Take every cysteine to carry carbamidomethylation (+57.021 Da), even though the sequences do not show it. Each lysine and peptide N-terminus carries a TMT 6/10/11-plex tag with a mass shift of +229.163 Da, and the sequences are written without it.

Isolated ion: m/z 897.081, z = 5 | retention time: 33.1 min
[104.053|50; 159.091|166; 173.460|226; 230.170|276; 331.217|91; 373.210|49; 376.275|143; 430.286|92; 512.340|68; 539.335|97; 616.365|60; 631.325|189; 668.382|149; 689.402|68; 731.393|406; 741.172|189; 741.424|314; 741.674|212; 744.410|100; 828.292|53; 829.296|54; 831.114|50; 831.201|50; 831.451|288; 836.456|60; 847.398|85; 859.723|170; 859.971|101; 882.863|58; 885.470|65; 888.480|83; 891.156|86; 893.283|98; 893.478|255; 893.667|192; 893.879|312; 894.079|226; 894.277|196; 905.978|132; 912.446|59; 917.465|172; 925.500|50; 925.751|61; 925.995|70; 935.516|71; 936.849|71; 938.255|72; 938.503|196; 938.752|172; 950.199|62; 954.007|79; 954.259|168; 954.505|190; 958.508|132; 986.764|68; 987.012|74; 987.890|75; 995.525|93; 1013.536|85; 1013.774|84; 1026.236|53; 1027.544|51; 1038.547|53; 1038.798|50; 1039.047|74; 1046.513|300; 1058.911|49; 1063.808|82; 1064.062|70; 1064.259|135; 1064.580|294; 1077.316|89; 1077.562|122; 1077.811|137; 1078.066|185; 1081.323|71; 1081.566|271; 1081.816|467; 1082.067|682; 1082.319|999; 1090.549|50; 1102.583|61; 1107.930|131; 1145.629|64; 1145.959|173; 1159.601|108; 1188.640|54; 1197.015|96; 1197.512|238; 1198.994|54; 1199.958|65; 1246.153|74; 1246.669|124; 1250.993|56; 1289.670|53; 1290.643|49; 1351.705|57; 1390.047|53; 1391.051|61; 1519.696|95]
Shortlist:
1) TVWDWELMNDIKPIWQRPSKEVEEDEYK isolated at M+1: 95%
Mods: only the fixed ones; Chemical formula: C194[13C]16H319N43[15N]4O58S; Theoretical neutral mass: 4479.3596 Da; Cleavages seen: 17 of 27; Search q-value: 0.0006; Source protein: Endoplasmin (HSP90B1, P14625); Residues: 329-356; Protein's organism: Homo sapiens; Neutral mass: 4480.369 Da (M+1 peak)
Peak labels: imm. M = 104.053, imm. W = 159.091, cleaved tag = 230.170, b(1)+ = 331.217, y(1)+ = 376.275, b(2)+ = 430.286, y(2)+ = 539.335, b(3)+ = 616.365, y(3)+ = 668.382, b(4)+ = 731.393, y(16)+++ = 831.114, y(16)+++ isotope = 831.451, prec-H2O^5 = 893.283, prec-NH3^5 = 893.478, y(11)++ = 905.978, y(5)+ = 912.446, b(5)+ = 917.465, y(17)+++ = 950.199, b(12)-NH3++ = 987.012, y(18)+++ = 987.890, b(12)++ = 995.525, y(19)+++ = 1026.236, y(13)-H2O++ = 1039.047, b(6)+ = 1046.513, y(20)+++ = 1064.259, y(21)+++ = 1107.930, y(22)+++ = 1145.629, y(22)+++ isotope = 1145.959, b(7)+ = 1159.601, y(23)+++ = 1188.640, y(16)++ = 1246.153, b(8)+ = 1290.643, b(10)+ = 1519.696

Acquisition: Sample organism: Homo sapiens. Sample details: material: sperm from semen; clinical group: normal. The sample was digested using trypsin. Spectra from Orbitrap Fusion, fragmentation method HCD.